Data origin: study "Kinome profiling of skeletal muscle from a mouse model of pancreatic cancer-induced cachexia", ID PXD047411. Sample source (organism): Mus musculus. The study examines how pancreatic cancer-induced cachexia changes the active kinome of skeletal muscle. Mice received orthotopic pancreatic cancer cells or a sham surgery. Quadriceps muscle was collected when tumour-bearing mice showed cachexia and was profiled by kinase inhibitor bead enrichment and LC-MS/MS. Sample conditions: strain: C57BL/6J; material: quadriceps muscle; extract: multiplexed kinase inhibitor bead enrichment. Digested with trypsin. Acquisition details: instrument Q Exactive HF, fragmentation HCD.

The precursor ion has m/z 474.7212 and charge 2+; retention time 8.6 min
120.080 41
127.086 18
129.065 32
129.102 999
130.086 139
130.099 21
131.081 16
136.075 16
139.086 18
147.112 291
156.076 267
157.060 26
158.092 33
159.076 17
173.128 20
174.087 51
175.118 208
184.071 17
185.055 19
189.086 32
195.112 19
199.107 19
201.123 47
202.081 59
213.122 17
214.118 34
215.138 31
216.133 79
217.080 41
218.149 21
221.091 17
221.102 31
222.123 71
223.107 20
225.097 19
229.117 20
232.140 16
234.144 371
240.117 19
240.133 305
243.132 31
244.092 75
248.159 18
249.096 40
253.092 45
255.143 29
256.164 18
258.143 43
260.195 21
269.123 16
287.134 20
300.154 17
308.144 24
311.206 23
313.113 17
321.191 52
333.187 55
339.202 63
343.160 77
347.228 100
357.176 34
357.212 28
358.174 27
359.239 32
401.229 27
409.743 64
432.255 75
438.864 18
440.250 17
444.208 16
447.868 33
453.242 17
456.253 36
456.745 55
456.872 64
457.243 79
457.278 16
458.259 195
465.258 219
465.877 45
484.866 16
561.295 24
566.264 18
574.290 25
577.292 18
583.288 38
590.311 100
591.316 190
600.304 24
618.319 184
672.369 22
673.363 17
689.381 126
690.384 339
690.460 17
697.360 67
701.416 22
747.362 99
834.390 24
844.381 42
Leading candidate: NSEGEVTGR
Match probability: 0.90
Modifications: none | Elemental formula: C36H61N13O17 | Precursor mass error: -3.1 ppm | Bonds covered: 8 of 8 | From protein: Gamma-sarcoglycan (Sgcg, P82348) | Taxon: Mus musculus | Neutral mass: 947.428 Da | Order not shown by the fragments: none
Peak assignments: {"y1": 175.118, "y2": 232.140, "y3": 333.187, "y4": 432.255, "y5": 561.295, "y6": 618.319, "y7": 747.362, "y8": 834.390, "b2": 202.081, "y1-NH3": 158.092, "y6-H2O": 600.304, "b2-H2O": 184.071, "b2-NH3": 185.055, "b3-H2O": 313.113, "a2": 174.087}